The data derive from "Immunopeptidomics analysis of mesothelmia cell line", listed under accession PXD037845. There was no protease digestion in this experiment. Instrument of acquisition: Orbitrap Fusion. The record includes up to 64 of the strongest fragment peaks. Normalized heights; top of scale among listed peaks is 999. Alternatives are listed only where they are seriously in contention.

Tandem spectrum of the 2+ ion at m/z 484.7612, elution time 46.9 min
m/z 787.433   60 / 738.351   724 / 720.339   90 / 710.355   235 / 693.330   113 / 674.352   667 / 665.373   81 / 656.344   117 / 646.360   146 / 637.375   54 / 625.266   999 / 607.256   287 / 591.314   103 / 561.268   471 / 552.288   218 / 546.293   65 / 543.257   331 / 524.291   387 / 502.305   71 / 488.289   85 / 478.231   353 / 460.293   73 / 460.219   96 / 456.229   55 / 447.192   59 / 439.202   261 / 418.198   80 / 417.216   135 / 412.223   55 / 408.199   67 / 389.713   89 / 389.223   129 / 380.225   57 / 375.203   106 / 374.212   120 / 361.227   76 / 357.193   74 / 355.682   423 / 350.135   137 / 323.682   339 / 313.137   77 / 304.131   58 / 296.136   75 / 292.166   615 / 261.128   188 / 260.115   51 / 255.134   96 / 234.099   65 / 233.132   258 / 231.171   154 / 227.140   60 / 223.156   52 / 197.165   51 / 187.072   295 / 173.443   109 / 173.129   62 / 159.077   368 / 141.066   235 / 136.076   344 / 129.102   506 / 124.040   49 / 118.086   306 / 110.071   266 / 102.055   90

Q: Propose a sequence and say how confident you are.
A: GEYKM[+15.9949]ILV [very strong]

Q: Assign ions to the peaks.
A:
m/z 118.09: y1 +V
m/z 231.17: y2 +L
m/z 187.07: b2 +GE
m/z 350.14: b3 +Y
m/z 478.23: b4 +K
m/z 625.27: b5 +M[+15.9949]
m/z 313.14: b5^2
m/z 738.35: b6 +I
m/z 460.22: b4-H2O
m/z 561.27: b5-CH4SO
m/z 607.26: b5-H2O
m/z 304.13: b5-H2O^2
m/z 674.35: b6-CH4SO
m/z 720.34: b6-H2O
m/z 787.43: b7-CH4SO
m/z 417.22: b7-H2O^2
m/z 159.08: a2
m/z 710.36: a6
m/z 374.21: int. M[+15.9949]IL
m/z 389.22: int. KM[+15.9949]I
m/z 439.20: int. YKM[+15.9949]
m/z 502.31: int. KM[+15.9949]IL
m/z 552.29: int. YKM[+15.9949]I
m/z 102.06: E immonium
m/z 136.08: Y immonium